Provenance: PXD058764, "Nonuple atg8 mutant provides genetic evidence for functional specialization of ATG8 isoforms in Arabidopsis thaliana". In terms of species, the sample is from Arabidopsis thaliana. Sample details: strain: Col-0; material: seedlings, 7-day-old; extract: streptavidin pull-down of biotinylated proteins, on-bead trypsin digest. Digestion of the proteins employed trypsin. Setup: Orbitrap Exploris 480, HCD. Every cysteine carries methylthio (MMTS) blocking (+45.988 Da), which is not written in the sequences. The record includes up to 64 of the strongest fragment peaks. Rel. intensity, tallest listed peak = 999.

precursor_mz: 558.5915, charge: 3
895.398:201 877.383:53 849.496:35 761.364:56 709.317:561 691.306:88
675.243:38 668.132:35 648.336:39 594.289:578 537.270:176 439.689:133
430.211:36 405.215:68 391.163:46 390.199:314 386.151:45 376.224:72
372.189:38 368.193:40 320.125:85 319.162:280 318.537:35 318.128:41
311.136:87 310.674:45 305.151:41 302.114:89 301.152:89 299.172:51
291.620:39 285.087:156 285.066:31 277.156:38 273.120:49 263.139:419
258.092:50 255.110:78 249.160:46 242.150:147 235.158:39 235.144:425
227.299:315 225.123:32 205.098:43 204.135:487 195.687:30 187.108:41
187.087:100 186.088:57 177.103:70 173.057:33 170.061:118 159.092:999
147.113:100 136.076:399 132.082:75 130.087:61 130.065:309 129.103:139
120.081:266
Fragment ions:
  147.113 y_1
  204.135 y_2
  319.162 y_3
  390.199 y_4
  537.270 y_5
  594.289 y_6
  709.317 y_7
  895.398 y_8
  263.139 b_2
  376.224 b_3
  648.336 b_6
  129.103 y_1-H2O
  130.087 y_1-NH3
  187.108 y_2-NH3
  301.152 y_3-H2O
  372.189 y_4-H2O
  691.306 y_7-H2O
  877.383 y_8-H2O
  439.689 y_8-NH3++
  761.364 b_7-H2O
  235.144 a_2
  173.057 internal DG
  177.103 internal GF-CO
  186.088 internal QG
  205.098 internal GF
  242.150 internal IQ
  249.160 internal YI-CO
  255.110 internal QGS-H2O
  273.120 internal QGS
  277.156 internal YI
  299.172 internal IQG
  302.114 internal WD
  318.128 internal MW
  320.125 internal DGF
  391.163 internal DGFA
  405.215 internal YIQ
  120.081 F immonium
  136.076 Y immonium
  159.092 W immonium
Best match: VYIQGSMWDGFADGK - 99%
Modified residues: none
Calculated mass: 1672.7555 Da
Precursor error: -1.7 ppm
Explained intensity: 80%
Cleavages seen: 11 of 14
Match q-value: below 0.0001